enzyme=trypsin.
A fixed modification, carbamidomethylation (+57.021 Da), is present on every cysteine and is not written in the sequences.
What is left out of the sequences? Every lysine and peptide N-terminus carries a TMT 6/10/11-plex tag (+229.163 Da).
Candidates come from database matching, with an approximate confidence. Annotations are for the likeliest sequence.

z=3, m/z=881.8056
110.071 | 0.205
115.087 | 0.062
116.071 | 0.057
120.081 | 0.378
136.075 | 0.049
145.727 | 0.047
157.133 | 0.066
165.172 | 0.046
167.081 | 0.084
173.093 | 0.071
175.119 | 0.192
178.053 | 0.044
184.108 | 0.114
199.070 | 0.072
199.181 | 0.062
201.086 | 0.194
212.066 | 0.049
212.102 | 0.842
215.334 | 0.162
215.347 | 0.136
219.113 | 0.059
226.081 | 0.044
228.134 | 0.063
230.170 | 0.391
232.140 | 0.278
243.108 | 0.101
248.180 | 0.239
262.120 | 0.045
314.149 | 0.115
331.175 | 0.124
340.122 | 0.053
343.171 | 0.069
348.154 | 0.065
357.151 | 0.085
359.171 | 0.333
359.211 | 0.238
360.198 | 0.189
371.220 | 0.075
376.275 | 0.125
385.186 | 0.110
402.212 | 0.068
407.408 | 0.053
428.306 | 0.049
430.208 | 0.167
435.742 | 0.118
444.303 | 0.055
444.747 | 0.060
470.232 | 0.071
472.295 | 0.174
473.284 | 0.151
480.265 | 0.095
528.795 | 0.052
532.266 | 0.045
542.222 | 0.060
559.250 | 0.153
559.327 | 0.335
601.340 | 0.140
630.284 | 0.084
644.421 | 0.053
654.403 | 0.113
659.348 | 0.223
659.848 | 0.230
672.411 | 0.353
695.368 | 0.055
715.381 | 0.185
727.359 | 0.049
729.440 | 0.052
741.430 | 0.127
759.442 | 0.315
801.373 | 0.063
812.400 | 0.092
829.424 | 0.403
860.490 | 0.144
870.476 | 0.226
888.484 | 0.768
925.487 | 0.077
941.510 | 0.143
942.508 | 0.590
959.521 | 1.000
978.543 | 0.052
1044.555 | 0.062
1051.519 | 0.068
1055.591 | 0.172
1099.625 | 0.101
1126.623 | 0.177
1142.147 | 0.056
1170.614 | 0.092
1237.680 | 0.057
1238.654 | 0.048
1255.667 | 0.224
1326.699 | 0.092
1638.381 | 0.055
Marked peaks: 120.08 imm F, 173.09 internal-EA-CO, 175.12 y1, 184.11 internal-PN-CO, 201.09 internal-EA, 212.10 internal-PN, 219.11 internal-FA, 228.13 internal-IN, 230.17 cleaved tag, 232.14 y2, 243.11 internal-NQ, 343.17 y3-NH3, 348.15 internal-FAE, 357.15 internal-NNQ, 359.17 internal-PNF, 359.21 b1, 360.20 y3, 430.21 internal-APNF, 444.30 a2, 470.23 internal-INNQ, 472.30 b2, 473.28 y4, 559.25 internal-PNFAE, 559.33 b3, 601.34 y5, 630.28 internal-PNFAEA, 654.40 b4-H2O, 672.41 b4, 715.38 y6, 741.43 b5-H2O, 759.44 b5, 812.40 y7-NH3, 829.42 y7, 860.49 a6, 870.48 b6-H2O, 888.48 b6, 925.49 y8-NH3, 941.51 b7-H2O, 942.51 y8, 959.52 b7, 1055.59 y9, 1126.62 y10, 1170.61 b9, 1238.65 y11-NH3, 1255.67 y11, 1326.70 y12
Rank 1: EISLSEAPNFAEAIINNQIQGR - near certain
Molecular formula: C112[13C]4H188N31[15N]O38
Theoretical neutral mass: 2642.3867 Da
Precursor error: +3.1 ppm
Matched intensity: 73%
Bond coverage: 20 of 21
Order not shown by the fragments: P8-N9